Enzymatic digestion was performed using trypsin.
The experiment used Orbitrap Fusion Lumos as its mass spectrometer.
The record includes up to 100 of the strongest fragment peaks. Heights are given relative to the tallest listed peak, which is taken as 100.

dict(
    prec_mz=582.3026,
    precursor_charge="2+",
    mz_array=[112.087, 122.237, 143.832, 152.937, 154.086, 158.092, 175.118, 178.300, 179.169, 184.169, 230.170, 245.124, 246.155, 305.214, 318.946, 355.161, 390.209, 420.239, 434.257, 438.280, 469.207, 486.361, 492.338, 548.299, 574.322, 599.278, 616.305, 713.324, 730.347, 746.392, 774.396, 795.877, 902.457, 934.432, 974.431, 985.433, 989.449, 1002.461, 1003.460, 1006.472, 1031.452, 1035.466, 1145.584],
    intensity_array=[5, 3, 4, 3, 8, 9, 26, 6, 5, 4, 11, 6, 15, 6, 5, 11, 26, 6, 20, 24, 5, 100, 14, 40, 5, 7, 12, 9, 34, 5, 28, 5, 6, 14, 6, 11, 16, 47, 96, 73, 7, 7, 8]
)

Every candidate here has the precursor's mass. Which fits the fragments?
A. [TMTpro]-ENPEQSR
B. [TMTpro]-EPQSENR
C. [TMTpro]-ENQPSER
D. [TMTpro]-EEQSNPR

(A)

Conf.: 95%
Fragment matches: 548.299 b2 | 730.347 y6 | 774.396 b4 | 175.118 y1 | 390.209 y3 | 434.257 b1 | 616.305 y5 | 355.161 int. PEQ | 713.324 y6-NH3 | 158.092 y1-NH3 | 599.278 y5-NH3 | 305.214 whole tag | 902.457 b5 | 245.124 y2-NH3 | 112.087 Imm-R-NH3 | 469.207 int. NPEQ